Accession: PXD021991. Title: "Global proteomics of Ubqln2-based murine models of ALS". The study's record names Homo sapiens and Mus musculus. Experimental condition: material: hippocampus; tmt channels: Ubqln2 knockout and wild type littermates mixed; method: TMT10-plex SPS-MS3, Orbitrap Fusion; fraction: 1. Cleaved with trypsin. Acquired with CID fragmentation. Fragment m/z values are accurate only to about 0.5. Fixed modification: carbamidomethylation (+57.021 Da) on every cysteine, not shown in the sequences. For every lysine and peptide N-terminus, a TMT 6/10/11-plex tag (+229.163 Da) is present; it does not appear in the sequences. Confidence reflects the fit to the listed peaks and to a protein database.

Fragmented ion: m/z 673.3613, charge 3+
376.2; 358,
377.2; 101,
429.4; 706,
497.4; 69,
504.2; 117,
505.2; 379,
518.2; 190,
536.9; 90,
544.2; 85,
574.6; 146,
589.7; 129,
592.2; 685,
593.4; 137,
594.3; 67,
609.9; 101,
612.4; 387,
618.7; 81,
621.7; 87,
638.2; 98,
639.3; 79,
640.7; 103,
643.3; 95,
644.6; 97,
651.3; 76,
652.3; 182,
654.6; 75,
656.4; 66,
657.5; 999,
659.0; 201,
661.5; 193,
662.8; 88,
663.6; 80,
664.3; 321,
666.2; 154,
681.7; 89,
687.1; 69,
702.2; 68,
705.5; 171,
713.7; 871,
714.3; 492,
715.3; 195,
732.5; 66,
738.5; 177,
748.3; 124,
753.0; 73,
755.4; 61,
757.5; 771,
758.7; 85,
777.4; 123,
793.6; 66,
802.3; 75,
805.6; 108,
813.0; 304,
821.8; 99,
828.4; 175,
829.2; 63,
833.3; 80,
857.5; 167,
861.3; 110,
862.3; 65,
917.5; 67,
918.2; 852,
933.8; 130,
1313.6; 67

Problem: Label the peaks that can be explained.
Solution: y1 (376.2), y2 (505.2), y3 (592.2), y4 (705.5), y6 (833.3), y7^2+ (497.4), b5 (777.4), b10 (1313.6), b10^2+ (657.5), b11^2+ (713.7), b12^2+ (757.5), b13^2+ (821.8), y13-H2O^2+ (828.4), b7-H2O^2+ (504.2), b12-H2O^2+ (748.3), b13-H2O^2+ (813.0), b9^2+ or y9^2+ (621.7), y1 iso1 (377.2)

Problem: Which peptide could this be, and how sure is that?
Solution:
#1 DLTFATFCGAISEK (0.99)